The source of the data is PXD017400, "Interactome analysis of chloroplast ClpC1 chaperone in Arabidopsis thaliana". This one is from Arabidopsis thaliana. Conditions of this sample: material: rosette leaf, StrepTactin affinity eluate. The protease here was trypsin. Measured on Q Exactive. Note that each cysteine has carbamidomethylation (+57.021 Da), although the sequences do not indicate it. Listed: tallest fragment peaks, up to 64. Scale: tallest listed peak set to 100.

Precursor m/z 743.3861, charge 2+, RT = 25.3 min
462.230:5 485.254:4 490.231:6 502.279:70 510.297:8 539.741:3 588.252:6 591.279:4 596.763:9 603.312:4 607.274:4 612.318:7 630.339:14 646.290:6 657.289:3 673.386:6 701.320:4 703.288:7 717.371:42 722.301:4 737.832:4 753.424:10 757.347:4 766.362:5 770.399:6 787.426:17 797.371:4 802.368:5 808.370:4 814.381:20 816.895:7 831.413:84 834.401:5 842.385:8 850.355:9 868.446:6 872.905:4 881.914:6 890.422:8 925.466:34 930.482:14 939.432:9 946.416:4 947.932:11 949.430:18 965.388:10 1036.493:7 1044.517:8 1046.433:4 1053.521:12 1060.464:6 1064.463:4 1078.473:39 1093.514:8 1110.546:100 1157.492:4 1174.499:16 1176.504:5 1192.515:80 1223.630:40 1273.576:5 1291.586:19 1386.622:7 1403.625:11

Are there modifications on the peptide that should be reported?
The answer is no.

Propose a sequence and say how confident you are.
VYIGQGDSGVTYVK [almost certain, 99%]

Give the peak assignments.
ion	m/z
y4	510.297
y12-H2O(2+)	603.312
y12(2+)	612.318
y7	753.424
b8-H2O	802.368
y8	868.446
y9	925.466
y10-NH3	1036.493
y10	1053.521
y11-NH3	1093.514
y11	1110.546
y12	1223.630

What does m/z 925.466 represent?
The peak at m/z 925.466 is y9: the last 9 residues (GDSGVTYVK), charge 1+.